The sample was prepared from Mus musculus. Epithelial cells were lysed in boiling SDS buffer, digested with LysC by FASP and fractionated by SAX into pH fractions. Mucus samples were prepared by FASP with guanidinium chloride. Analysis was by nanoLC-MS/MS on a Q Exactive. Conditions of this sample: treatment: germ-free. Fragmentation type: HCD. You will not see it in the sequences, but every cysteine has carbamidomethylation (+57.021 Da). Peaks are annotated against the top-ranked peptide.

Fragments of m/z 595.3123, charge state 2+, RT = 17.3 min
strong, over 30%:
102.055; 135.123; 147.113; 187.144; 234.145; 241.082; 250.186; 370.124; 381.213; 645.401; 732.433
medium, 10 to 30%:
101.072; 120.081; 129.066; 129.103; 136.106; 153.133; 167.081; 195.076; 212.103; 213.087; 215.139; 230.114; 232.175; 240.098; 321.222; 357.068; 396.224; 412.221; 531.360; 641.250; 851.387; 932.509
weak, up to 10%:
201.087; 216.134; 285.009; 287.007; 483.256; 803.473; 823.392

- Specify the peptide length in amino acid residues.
  The peptide has 12 residues.

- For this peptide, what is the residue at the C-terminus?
  K, lysine.

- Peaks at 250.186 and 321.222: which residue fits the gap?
  The gap equals 71.036 and corresponds to alanine (A), which has a residue mass of 71.037.

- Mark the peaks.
  101.07  a1
102.06  immonium E
135.12  y1-H2O
136.11  y1-NH3
153.13  y1
201.09  internal EA
212.10  internal GGP
230.11  a2
232.18  y2-H2O
240.10  b2-H2O
241.08  b2-NH3
250.19  y2
321.22  y3
370.12  b3-NH3
531.36  y5
641.25  b7-H2O
645.40  y7
732.43  y8
803.47  y9
851.39  b9-H2O
932.51  y10

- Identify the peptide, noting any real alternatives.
  QEEASGGPLAPK(+6)
Assignment confidence: 99%

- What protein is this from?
  Vasodilator-stimulated phosphoprotein (Vasp, P70460), residues 237 to 248.